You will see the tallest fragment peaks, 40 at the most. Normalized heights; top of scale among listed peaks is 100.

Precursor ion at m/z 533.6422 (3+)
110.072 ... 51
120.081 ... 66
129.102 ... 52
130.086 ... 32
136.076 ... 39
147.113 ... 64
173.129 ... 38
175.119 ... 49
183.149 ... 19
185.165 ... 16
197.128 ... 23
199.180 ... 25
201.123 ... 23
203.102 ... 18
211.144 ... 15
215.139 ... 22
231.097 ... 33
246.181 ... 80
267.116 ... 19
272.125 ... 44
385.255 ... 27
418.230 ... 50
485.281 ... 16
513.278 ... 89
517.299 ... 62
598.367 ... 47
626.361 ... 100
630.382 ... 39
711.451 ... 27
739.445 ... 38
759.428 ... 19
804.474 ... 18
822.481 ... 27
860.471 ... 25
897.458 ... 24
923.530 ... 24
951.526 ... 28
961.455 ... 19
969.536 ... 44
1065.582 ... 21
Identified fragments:
- 129.102: y1-H2O
- 130.086: y1-NH3
- 147.113: y1
- 197.128: internal-LT-H2O
- 203.102: internal-TE-CO
- 215.139: internal-LT
- 231.097: internal-TE
- 246.181: y2
- 272.125: internal-VGD
- 418.230: y4
- 485.281: a4
- 513.278: b4
- 517.299: y5
- 598.367: a5
- 626.361: b5
- 630.382: y6
- 711.451: a6
- 739.445: b6
- 759.428: y7
- 822.481: b7-H2O
- 860.471: y8
- 951.526: b8-H2O
- 969.536: b8
Rank 1: IRNELLTEIVGDVK 99%
Formula: C70H123N19O23
Monoisotopic mass: 1597.9039 Da
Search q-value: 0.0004
Species: Spodoptera frugiperda
Observed mass: 1597.905 Da
Order not fixed by the main ion series: I1-E4, G11-D12

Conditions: Species in the dataset: Spodoptera frugiperda and Trichoplusia ni. The peptides result from digestion with trypsin. These are deconvoluted peaks, so an ion of higher charge, the precursor included, can appear at its 1+ m/z.